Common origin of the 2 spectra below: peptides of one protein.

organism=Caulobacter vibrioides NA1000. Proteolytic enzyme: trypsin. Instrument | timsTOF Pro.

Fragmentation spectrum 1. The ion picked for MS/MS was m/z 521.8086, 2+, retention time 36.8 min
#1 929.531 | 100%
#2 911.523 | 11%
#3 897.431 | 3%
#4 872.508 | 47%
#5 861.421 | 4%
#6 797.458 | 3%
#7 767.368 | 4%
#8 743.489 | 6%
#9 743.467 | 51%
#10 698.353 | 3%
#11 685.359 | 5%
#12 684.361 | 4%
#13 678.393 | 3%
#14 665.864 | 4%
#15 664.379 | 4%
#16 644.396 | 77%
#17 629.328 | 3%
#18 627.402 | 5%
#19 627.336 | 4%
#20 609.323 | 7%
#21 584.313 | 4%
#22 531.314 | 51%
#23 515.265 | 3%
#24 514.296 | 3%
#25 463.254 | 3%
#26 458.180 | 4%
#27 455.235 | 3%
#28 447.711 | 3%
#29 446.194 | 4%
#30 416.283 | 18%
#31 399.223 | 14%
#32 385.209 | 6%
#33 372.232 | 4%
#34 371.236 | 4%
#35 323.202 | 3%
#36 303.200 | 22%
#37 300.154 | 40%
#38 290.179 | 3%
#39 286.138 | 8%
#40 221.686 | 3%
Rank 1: LGEVIDLGVK
Assignment confidence: 99%
Fragment assignments: 929.53: y9 | 644.40: y6 | 743.47: y7 | 531.31: y5 | 872.51: y8 | 300.15: b3 | 303.20: y3 | 416.28: y4 | 399.22: b4 | 911.52: y9-H2O | 286.14: internal GEV | 609.32: b6-H2O | 385.21: internal DLGV | 627.34: b6 | 372.23: y7(2+) | 514.30: y5-NH3

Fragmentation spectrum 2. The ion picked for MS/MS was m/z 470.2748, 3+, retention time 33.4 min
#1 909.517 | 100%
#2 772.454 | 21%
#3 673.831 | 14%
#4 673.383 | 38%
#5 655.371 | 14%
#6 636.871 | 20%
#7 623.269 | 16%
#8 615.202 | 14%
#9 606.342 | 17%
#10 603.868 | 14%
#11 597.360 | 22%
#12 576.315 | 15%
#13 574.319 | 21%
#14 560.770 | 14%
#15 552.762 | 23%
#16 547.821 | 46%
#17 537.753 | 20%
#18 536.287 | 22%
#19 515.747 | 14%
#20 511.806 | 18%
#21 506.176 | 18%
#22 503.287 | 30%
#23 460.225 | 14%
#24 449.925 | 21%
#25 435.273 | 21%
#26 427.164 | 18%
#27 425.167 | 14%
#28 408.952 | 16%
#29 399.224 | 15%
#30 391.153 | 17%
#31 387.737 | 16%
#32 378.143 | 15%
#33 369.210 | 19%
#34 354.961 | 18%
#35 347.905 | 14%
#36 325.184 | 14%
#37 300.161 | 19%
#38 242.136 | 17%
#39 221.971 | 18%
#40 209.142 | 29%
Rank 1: TTLALHVVAEVQK
Assignment confidence: 99%
Fragment assignments: 909.52: y8 | 673.38: y6 | 503.29: y4 | 772.45: y7 | 435.27: internal LALH | 574.32: y5 | 369.21: b4-H2O | 511.81: y9(2+) | 399.22: internal VVAE | 655.37: y6-H2O | 603.87: y11(2+)

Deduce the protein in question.
Protein RecA (recA, B8H3I7).

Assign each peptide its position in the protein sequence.
TTLALHVVAEVQK (84-96), LGEVIDLGVK (282-291).

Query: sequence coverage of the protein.
Residues covered: 23; residues in the protein: 356; coverage: 6%.